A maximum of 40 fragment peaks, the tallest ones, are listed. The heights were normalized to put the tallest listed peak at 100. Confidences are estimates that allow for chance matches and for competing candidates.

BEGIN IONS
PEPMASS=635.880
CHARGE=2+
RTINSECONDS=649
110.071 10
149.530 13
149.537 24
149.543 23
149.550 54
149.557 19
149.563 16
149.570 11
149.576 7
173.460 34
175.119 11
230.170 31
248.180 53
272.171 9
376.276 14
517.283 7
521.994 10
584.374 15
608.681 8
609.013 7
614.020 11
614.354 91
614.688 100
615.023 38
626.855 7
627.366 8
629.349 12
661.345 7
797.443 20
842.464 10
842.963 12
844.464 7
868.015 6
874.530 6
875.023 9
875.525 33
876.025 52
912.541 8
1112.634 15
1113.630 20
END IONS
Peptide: (+229.16)-EASHQLK(+229.16)
Conf.: fairly confident
Modifications: a TMT 6/10/11-plex tag on the N-terminus and a TMT 6/10/11-plex tag on K7 | Elemental formula: C50[13C]8H97N13[15N]2O16 | Explained intensity: 9% | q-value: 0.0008 | Protein's organism: Homo sapiens | Measured neutral mass: 1269.745 Da
Assigned peaks: 110.071: imm. H; 230.170: cleaved tag; 376.276: y1; 517.283: b3; 627.366: precursor-17(2+); 912.541: y6

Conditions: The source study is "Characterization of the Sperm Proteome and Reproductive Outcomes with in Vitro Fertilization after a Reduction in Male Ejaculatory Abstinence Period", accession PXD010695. The sample was taken from Homo sapiens. Experimental condition: material: sperm from semen; clinical group: normal. Protein digestion was performed with trypsin. The instrument was Orbitrap Fusion, and the fragmentation method was HCD.